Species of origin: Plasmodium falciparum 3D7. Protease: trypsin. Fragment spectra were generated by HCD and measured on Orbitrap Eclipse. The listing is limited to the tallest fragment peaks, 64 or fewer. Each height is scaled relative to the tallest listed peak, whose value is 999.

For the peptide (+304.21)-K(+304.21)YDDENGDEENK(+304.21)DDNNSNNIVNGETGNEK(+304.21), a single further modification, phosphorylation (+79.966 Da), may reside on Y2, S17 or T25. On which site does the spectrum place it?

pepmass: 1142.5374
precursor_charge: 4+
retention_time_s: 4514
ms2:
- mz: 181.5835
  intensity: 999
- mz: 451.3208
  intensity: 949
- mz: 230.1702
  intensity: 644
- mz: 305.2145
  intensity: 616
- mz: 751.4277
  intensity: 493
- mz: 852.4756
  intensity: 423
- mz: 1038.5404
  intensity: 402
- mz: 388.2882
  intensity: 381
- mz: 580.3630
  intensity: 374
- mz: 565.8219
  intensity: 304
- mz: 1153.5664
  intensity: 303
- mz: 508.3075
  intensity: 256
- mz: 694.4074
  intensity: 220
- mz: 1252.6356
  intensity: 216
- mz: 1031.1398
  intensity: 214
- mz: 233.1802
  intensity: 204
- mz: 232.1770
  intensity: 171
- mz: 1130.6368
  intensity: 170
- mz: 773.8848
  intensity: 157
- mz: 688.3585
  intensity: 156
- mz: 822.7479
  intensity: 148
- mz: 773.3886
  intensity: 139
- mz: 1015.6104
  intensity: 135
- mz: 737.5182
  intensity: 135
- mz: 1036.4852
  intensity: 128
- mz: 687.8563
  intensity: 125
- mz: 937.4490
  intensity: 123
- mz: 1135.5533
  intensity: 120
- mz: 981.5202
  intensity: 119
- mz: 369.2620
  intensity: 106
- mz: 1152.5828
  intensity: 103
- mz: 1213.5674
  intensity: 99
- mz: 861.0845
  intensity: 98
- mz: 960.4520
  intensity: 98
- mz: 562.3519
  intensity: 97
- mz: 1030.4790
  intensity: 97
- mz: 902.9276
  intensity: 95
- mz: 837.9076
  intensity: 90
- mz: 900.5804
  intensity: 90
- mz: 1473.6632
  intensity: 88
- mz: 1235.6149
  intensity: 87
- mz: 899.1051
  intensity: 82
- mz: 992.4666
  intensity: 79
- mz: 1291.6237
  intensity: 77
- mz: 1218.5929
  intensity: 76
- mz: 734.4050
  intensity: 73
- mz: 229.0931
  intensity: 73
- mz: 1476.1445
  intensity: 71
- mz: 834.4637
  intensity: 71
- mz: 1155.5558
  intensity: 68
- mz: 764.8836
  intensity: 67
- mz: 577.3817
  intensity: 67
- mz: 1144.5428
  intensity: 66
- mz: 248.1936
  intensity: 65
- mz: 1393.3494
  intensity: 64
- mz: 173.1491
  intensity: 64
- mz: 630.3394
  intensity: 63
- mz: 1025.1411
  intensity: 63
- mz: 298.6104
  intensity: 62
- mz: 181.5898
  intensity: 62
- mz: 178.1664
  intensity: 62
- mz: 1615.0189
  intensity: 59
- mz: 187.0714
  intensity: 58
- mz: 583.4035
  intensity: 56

S17 fits y5 at 852.4756, y6 at 981.5202 and y7 at 1038.5404; the alternative, T25, fails to. With the modification on S17 there is a fit to b3 2+ at 508.3075, b4 2+ at 565.8219 and b4 at 1130.6368; with it on Y2 there is not. It is on S17, making the peptide (+304.21)-K(+304.21)YDDENGDEENK(+304.21)DDNNS(+79.97)NNIVNGETGNEK(+304.21).

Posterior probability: 90%
Peak identities: y1 = 451.3208, tag ion = 305.2145, y4 = 751.4277, y5 = 852.4756, y7 = 1038.5404, y2 = 580.3630, b4 2+ = 565.8219, b3 2+ = 508.3075, y3 = 694.4074, b4 = 1130.6368, b8 2+ isotope = 773.8848, b8 2+ = 773.3886, b3 = 1015.6104, b1 = 737.5182, y8-NH3 = 1135.5533, y6 = 981.5202, b1 2+ = 369.2620, y8 = 1152.5828, y2-H2O = 562.3519, b9 2+ = 837.9076, b2 = 900.5804, y4-NH3 = 734.4050, internal NN = 229.0931, y5-H2O = 834.4637, b5 2+ = 630.3394, internal GE = 187.0714